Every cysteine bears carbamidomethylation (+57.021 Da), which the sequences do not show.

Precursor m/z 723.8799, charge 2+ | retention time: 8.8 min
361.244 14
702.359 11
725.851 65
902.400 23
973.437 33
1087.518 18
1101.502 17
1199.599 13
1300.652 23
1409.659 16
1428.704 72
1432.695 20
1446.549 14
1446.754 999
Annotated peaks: {"y(3) +LTK": 361.244, "b(8)": 902.400, "b(9) +A": 973.437, "b(11) +IL": 1199.599, "b(12) +T": 1300.652, "parent": 1446.754}
Suggested sequence: GERDSQTQAILTK - 90%
Elemental formula: C59H103N19O23 | Theoretical neutral mass: 1445.7474 Da | Precursor mass error: -1.5 ppm | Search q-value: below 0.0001 | Order not fixed by the main ion series: G1-Q8

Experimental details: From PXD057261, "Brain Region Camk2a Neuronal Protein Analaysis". Biological source: Mus musculus. Camk2a+ excitatory neurons in mice were labelled in vivo with a cell-type-specific BONCAT tool (mutant PheRS expressed under Camk2a-Cre), brain regions were dissected, and labelled nascent proteins were enriched and analysed by LC-MS. These runs compare cortex from a BONCAT transgenic mouse with a wild-type background control to identify labelled neuronal proteins. Cleaved with trypsin. MS used: timsTOF Pro.